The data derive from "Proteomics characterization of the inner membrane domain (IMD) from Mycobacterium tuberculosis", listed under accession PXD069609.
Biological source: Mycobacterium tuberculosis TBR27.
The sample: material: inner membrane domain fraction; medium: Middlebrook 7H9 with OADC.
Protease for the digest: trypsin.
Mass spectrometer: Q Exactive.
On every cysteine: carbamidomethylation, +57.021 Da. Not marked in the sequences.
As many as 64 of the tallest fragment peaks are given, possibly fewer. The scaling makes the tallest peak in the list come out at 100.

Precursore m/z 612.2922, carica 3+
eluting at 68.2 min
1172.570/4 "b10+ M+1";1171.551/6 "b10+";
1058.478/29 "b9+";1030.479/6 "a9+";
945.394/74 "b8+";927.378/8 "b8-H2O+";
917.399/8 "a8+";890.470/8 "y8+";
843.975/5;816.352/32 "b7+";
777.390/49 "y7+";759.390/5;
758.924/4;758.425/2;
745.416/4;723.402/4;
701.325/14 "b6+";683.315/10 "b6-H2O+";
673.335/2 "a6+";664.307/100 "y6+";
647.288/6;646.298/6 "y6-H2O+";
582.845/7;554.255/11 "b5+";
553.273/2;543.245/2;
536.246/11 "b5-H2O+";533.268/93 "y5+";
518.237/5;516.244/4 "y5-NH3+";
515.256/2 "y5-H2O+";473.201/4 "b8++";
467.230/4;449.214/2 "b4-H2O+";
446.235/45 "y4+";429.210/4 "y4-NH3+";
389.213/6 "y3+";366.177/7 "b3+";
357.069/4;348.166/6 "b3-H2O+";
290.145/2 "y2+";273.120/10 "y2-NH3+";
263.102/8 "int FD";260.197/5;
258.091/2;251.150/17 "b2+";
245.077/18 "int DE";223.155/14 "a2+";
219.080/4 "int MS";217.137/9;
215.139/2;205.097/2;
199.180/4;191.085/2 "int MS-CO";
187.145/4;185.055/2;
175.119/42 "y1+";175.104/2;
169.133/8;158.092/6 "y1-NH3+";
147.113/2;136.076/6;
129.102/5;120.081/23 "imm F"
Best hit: HIDTSFDELLMSGVDR
Estimated confidence: firm
Mods: none
Molecular formula: C78H123N21O28S
Residues whose order the peaks leave open: H1-I2, T4-S5